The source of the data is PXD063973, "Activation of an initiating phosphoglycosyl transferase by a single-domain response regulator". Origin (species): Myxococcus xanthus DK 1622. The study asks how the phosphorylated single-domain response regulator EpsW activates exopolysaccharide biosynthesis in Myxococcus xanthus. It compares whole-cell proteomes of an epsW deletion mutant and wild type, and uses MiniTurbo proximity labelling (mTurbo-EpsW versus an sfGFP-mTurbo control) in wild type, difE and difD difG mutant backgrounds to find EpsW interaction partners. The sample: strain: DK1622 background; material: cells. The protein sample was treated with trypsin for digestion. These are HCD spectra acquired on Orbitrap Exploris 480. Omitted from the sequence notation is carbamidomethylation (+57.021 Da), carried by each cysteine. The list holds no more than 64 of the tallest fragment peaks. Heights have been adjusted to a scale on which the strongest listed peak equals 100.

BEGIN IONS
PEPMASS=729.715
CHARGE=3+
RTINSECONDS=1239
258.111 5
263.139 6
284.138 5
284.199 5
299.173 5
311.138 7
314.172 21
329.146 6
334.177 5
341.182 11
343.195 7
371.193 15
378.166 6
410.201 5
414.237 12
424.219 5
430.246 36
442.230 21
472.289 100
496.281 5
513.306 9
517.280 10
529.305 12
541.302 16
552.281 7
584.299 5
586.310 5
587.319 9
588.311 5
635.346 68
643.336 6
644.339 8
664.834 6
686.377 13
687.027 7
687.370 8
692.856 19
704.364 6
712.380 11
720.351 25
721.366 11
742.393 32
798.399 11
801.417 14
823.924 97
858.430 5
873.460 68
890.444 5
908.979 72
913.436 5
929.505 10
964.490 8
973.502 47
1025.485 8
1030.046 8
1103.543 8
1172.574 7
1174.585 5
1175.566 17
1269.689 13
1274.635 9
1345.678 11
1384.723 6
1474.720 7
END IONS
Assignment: GALEAVYVDPDKKDVDPTVR - 0.99
Modifications: none; Molecular formula: C96H155N25O33; Calculated monoisotopic mass: 2186.1219 Da; Share of listed intensity explained: 72%; Bond coverage: 14 of 19; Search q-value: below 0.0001; Residues the ladder does not order: G1-A2, P10-D11, P17-R20
What each peak is: {"internal VY": 263.139, "internal ALE": 314.172, "internal AVY": 334.177, "internal PDK": 341.182, "b4": 371.193, "internal YVD": 378.166, "a5": 414.237, "b5-18": 424.219, "b5": 442.230, "y4": 472.289, "a6": 513.306, "y9(2+)": 529.305, "b6": 541.302, "y5": 587.319, "y11(2+)": 635.346, "y6": 686.377, "y18(3+)": 687.027, "y12(2+)": 692.856, "b7": 704.364, "y13(2+)": 742.393, "y7": 801.417, "y14(2+)": 823.924, "b16(2+)": 858.430, "y15(2+)": 873.460, "y16(2+)": 908.979, "y8": 929.505, "y17-18(2+)": 964.490, "y17(2+)": 973.502, "y18(2+)": 1030.046, "y11": 1269.689, "y12": 1384.723}